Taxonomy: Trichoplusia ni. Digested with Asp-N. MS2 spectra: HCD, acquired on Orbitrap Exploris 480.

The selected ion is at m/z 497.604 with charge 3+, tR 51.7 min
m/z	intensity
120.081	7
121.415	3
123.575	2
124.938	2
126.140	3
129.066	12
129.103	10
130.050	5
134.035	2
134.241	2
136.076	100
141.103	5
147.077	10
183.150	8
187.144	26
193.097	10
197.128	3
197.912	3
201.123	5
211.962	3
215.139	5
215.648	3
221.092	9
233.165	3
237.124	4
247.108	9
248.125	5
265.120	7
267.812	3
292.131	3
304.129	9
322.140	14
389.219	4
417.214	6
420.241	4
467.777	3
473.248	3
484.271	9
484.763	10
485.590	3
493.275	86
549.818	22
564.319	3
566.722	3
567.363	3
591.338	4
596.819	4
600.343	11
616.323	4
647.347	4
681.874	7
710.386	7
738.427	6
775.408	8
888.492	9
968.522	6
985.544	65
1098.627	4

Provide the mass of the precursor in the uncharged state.
Neutral mass: 1489.790 Da; formula: (m/z − 1.00728) × 3.

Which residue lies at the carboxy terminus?
Q, that is, glutamine.

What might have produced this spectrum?
AGYTLPLQRKDTQ
Confidence in the match: very high

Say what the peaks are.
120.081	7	unknown
121.415	3	unknown
123.575	2	unknown
124.938	2	unknown
126.140	3	unknown
129.066	12	b2+
129.103	10	unknown
130.050	5	y1-NH3+
134.035	2	unknown
134.241	2	unknown
136.076	100	imm. Y
141.103	5	unknown
147.077	10	y1+
183.150	8	unknown
187.144	26	int. TL-CO
193.097	10	int. GY-CO
197.128	3	int. TL-H2O
197.912	3	unknown
201.123	5	unknown
211.962	3	unknown
215.139	5	int. TL
215.648	3	unknown
221.092	9	int. GY
233.165	3	unknown
237.124	4	y4-H2O++
247.108	9	int. YT-H2O
248.125	5	y2+
265.120	7	int. YT
267.812	3	unknown
292.131	3	b3+
304.129	9	int. GYT-H2O
322.140	14	int. GYT
389.219	4	unknown
417.214	6	unknown
420.241	4	unknown
467.777	3	unknown
473.248	3	unknown
484.271	9	y8-H2O++
484.763	10	y8-NH3++
485.590	3	unknown
493.275	86	y8++
549.818	22	y9++
564.319	3	unknown
566.722	3	unknown
567.363	3	unknown
591.338	4	y10-H2O++
596.819	4	unknown
600.343	11	y10++
616.323	4	unknown
647.347	4	y5+
681.874	7	y11++
710.386	7	y12++
738.427	6	int. PLQRKD
775.408	8	y6+
888.492	9	y7+
968.522	6	y8-NH3+
985.544	65	y8+
1098.627	4	y9+

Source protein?
Ataxin-2-like protein (LOC113495904, A0A7E5VQT9), residues 201 to 213.

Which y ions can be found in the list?
y1, y2, y5, y6, y7, y8, y9, y10, y11 and y12.

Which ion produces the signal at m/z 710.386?
The peak at m/z 710.386 belongs to y12++, i.e. the last 12 residues (GYTLPLQRKDTQ), charge 2+.